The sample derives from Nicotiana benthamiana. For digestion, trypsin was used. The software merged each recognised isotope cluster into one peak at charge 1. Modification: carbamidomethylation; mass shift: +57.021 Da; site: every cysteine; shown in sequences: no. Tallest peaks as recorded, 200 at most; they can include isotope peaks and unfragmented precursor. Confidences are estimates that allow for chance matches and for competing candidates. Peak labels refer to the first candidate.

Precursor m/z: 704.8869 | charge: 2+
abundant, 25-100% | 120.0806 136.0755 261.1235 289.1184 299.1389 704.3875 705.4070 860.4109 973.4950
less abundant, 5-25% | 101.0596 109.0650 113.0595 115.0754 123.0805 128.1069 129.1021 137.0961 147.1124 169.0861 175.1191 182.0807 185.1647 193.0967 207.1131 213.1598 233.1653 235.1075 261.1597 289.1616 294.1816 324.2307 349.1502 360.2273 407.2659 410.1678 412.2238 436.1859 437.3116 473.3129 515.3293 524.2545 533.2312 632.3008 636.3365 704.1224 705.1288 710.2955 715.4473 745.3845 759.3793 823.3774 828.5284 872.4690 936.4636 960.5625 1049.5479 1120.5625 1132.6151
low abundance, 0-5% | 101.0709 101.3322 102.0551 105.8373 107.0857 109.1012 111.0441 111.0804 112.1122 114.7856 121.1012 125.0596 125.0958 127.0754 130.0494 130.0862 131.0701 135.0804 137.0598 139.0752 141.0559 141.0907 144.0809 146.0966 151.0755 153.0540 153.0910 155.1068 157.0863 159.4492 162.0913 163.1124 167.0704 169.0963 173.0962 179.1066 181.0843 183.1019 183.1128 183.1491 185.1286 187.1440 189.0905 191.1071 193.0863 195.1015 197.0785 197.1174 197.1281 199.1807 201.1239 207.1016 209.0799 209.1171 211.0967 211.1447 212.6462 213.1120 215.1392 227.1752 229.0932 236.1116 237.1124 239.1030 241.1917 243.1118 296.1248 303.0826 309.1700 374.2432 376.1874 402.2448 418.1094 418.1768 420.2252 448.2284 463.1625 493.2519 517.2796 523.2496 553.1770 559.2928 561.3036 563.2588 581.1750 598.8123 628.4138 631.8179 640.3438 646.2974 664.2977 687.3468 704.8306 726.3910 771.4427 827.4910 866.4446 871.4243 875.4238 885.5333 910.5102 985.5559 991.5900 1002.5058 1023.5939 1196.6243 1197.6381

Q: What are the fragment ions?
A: 120.0806 (imm F); 175.1191 (y1); 185.1647 (a2); 213.1598 (b2); 360.2273 (b3); 448.2284 (y3); 473.3129 (b4); 563.2588 (y4); 598.8123 (y9²⁺); 646.2974 (y5-CH4SO); 710.2955 (y5); 759.3793 (y6-CH4SO); 823.3774 (y6); 872.4690 (y7-CH4SO); 936.4636 (y7); 985.5559 (y8-CH4SO); 1049.5479 (y8); 1132.6151 (y9-CH4SO); 1196.6243 (y9); 1197.6381 (y9 M+1)

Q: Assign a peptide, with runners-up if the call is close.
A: VLFLILM(+15.99)DLCR, 99%

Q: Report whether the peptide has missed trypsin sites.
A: No missed sites.

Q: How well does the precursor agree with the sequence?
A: Computed m/z 704.8882, giving -1.8 ppm error.

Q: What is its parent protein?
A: Mediator of RNA polymerase II transcription subunit 16-like (LOC104246402, A0A1U7YNV8, Nicotiana sylvestris), residues 1053 to 1063; number of other genes with the same peptide: 2.